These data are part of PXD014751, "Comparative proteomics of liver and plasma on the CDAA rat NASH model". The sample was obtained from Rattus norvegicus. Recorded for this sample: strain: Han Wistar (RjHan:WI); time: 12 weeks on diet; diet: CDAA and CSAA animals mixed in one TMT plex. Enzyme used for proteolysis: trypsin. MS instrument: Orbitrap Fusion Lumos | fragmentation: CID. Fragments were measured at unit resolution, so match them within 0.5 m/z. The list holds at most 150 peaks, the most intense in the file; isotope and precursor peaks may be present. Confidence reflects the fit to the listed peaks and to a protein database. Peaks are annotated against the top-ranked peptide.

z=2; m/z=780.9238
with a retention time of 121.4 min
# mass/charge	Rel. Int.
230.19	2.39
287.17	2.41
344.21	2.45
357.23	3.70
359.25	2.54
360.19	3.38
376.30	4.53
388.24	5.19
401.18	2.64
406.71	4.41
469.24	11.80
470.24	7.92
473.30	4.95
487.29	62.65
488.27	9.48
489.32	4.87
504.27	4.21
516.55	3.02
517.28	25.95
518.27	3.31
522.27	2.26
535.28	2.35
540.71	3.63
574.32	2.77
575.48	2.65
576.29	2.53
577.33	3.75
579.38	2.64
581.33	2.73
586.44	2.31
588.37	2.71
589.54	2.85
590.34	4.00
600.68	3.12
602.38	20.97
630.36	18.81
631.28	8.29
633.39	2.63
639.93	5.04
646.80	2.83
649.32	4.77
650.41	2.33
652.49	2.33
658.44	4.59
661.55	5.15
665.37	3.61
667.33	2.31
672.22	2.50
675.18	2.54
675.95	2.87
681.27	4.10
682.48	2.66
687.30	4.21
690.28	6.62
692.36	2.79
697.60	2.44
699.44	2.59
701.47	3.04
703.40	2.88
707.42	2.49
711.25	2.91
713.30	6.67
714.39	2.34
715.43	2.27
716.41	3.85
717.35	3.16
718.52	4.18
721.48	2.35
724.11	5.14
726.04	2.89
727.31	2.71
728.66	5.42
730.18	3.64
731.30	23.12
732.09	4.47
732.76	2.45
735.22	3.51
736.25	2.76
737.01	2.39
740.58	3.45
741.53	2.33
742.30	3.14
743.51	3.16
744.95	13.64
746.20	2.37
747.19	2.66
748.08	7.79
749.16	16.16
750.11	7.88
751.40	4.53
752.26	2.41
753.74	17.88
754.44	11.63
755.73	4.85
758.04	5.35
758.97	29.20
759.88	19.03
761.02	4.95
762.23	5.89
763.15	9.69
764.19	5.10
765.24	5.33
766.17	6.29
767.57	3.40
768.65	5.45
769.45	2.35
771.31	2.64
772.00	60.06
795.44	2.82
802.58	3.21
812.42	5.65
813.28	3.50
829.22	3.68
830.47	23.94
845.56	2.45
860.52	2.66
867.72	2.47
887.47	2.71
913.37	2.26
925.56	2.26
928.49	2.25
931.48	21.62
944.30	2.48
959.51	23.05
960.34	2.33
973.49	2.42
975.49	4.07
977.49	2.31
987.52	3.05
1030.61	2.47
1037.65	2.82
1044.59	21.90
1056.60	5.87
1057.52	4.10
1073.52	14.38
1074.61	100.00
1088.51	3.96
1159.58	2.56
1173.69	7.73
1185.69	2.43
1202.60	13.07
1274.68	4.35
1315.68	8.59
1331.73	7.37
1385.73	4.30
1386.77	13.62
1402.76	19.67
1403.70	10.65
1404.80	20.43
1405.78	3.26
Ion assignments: y3 +LAR 359.25, y4 +Q 487.29, y8 931.48, y9 +I 1044.59, y10 +E 1173.69, y11 +T 1274.68, b1 +[TMT6plex]-G 287.17, b2 +T 388.24, b3 +E 517.28, b4 +I 630.36, b7 +TVE 959.51, b8 +D 1074.61, b9 +Q 1202.60, b10 +L 1315.68, b11 +A 1386.77, y4-H2O 469.24, b8-H2O 1056.60, a2 360.19, a5 703.40, y5 or a4 602.38, y6 or b5 731.30, y7 or b6 830.47, precursor-H2O²⁺ 772.00, y4+i 488.27, b3+i 518.27, b4+i 631.28, b7+i 960.34, b8-H2O+i 1057.52
Plausible peptides:
1. [TMT6plex]-GTEITVEDQLAR - confident
Mods: a TMT 6/10/11-plex tag on the N-terminus | Calculated mass: 1559.8358 Da | Precursor error: -1.8 ppm | Cleavages seen: 9 of 11 | Protein: Non-selective voltage-gated ion channel VDAC1 (Vdac1, Q9Z2L0) | Position in protein: 82-93 | Neutral mass: 1559.833 Da | Peptide ends: one end was not made by the enzyme